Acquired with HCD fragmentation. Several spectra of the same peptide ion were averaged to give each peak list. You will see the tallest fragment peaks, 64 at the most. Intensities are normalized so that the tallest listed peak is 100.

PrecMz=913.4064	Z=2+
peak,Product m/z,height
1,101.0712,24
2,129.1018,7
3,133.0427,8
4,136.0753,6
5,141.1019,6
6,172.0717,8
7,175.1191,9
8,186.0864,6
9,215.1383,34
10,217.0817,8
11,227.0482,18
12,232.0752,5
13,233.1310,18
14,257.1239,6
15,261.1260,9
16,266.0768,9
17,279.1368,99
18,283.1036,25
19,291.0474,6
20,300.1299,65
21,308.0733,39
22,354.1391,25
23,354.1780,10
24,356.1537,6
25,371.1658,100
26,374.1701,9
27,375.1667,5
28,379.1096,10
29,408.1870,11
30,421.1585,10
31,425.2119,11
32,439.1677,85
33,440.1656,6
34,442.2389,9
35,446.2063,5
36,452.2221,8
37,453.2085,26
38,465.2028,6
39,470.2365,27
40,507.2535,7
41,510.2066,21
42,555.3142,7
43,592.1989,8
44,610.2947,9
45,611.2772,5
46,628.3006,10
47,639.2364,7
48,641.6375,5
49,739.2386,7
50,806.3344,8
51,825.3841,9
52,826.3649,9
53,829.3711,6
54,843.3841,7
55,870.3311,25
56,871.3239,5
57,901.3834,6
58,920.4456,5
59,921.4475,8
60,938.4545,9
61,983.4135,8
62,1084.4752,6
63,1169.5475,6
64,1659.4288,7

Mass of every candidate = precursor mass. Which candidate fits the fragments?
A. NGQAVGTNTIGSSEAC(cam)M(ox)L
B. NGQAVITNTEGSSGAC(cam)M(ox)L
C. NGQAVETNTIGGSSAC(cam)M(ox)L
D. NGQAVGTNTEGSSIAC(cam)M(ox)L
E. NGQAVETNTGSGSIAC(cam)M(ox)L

It's A: NGQAVGTNTIGSSEAC(cam)M(ox)L. Ion types: b and y; matched: 13 for A, 7 for B, 7 for C, 11 for D and 7 for E.

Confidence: 99%
Fragment ions: 101.0712 = Q immonium | 133.0427 = C(cam) immonium | 172.0717 = b2 | 186.0864 = internal-GQ | 215.1383 = y2-CH4SO | 217.0817 = internal-SE | 232.0752 = internal-AC(cam) | 257.1239 = internal-GQA | 261.1260 = y2-H2O | 279.1368 = y2 | 283.1036 = b3-NH3 | 300.1299 = b3 | 308.0733 = internal-C(cam)M(ox) | 354.1391 = b4-NH3 | 371.1658 = b4 | 374.1701 = internal-GTNT | 375.1667 = y3-CH4SO | 379.1096 = internal-AC(cam)M(ox) | 421.1585 = y3-H2O | 439.1677 = y3 | 440.1656 = y3 M+1 | 442.2389 = a5 | 446.2063 = y4-CH4SO | 452.2221 = b5-H2O | 453.2085 = b5-NH3 | 470.2365 = b5 | 510.2066 = y4 | 610.2947 = b7-H2O | 611.2772 = b7-NH3 | 628.3006 = b7 | 639.2364 = y5 | 806.3344 = y8-CH4SO | 825.3841 = b9-H2O | 826.3649 = b9-NH3 | 843.3841 = b9 | 870.3311 = y8 | 871.3239 = y8 M+1 | 938.4545 = b10-H2O | 983.4135 = y9 | 1084.4752 = y10 | 1169.5475 = b13-H2O